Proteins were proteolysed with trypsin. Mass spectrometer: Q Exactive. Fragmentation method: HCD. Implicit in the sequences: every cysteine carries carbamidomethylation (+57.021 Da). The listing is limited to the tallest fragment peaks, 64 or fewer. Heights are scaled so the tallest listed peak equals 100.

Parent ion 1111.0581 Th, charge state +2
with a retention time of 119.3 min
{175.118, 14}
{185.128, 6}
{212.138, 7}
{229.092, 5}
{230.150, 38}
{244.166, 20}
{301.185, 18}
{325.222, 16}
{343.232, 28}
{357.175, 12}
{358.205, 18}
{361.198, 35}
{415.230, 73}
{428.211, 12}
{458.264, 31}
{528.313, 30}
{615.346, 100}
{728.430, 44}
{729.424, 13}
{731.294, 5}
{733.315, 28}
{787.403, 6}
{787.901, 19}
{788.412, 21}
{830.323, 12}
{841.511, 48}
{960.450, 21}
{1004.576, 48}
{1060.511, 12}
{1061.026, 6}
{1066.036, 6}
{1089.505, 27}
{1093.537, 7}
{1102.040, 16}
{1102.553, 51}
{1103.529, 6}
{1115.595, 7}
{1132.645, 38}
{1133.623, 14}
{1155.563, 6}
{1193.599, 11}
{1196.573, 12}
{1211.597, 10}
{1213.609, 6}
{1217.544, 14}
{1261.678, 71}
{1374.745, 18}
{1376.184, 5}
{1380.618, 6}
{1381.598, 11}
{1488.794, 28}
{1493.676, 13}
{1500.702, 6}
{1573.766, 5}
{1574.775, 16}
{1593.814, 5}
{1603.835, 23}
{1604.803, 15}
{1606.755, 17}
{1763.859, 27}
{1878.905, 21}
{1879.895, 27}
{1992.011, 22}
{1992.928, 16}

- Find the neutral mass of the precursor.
  2220.102 Da, where the mass equals 2 times (m/z − 1.00728).

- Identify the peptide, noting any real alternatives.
  TKLDCDNIEQYLLSLGGGPK, probability 99%

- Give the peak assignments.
  b2-H2O = 212.138, b2 = 230.150, y2 = 244.166, y3 = 301.185, b3-H2O = 325.222, b3 = 343.232, int. NIE = 357.175, y4 = 358.205, y5 = 415.230, b4 = 458.264, y6 = 528.313, y7 = 615.346, y8 = 728.430, b6 = 733.315, b7-NH3 = 830.323, y9 = 841.511, b8 = 960.450, y10 = 1004.576, b9 = 1089.505, parent-H2O++ = 1102.040, parent-NH3++ = 1102.553, y11-NH3 = 1115.595, y11 = 1132.645, b10 = 1217.544, y12 = 1261.678, y13 = 1374.745, b11 = 1380.618, y14 = 1488.794, b12 = 1493.676, y15 = 1603.835, b13 = 1606.755, y16 = 1763.859, y17 = 1878.905, y17 isotope = 1879.895, y18 = 1992.011

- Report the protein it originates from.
  ATP-dependent RNA helicase (NEMVEDRAFT_v1g199320, A7RMK9), residues 556 to 575.

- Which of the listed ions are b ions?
  b2, b3, b4, b6, b8, b9, b10, b11, b12 and b13.

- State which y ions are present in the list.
  y2, y3, y4, y5, y6, y7, y8, y9, y10, y11, y12, y13, y14, y15, y16, y17 and y18.